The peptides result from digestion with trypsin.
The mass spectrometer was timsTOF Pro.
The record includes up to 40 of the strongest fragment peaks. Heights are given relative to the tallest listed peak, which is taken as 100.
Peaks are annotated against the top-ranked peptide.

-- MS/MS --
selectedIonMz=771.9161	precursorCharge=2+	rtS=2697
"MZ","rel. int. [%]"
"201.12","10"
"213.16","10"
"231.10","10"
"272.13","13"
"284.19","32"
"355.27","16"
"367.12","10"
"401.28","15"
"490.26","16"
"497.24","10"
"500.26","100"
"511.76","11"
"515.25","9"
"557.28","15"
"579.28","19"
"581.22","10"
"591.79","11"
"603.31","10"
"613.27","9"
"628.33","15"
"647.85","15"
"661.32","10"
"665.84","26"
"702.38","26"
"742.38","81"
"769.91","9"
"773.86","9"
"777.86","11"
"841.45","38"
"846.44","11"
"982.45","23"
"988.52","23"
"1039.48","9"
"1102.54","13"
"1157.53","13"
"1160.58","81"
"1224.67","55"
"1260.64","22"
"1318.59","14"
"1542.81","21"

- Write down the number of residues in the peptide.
  The peptide is 15 residues long.

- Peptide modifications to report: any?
  None to report.

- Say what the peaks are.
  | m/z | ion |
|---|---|
| 500.26 | y5 |
| 742.38 | y7 |
| 841.45 | y8 |
| 988.52 | y9 |
| 1160.58 | y11 |
| 665.84 | y13++ |
| 213.16 | b2 |
| 284.19 | b3 |
| 702.38 | b7 |

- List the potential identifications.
  1. LVAVGDFVELPNGGR 99%

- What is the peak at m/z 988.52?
  m/z 988.52 is y9: the last 9 residues (FVELPNGGR), charge 1+.

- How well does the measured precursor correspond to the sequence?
  Computed m/z 771.9174, giving -1.6 ppm error.

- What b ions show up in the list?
  b2, b3 and b7.

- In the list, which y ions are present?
  y5, y7, y8, y9, y11 and y13.